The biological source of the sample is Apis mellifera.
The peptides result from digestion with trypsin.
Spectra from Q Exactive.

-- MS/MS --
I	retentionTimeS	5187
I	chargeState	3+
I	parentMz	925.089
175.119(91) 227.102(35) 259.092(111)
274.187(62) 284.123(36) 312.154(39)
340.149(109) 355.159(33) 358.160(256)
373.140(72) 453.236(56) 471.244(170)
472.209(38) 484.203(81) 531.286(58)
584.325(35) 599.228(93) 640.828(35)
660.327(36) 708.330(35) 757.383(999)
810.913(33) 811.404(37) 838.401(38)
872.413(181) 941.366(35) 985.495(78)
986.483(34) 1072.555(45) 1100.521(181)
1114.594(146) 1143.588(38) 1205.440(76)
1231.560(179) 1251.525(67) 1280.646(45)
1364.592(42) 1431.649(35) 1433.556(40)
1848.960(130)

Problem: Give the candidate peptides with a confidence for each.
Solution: EEVIIPEGAEDC[+57.0215]SLMDLDPEQEVR (confidence 0.99)

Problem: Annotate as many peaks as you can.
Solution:
ion	m/z
y1	175.119
y2	274.187
y4	531.286
y5	660.327
y6	757.383
y7	872.413
y8	985.495
y9	1100.521
y10	1231.560
b2	259.092
b3	358.160
b4	471.244
b5	584.325
b3-H2O	340.149
b4-H2O	453.236
internal-PE	227.102
internal-PEG	284.123
internal-PEQ	355.159
internal-PEQE	484.203
internal-PEGAED	599.228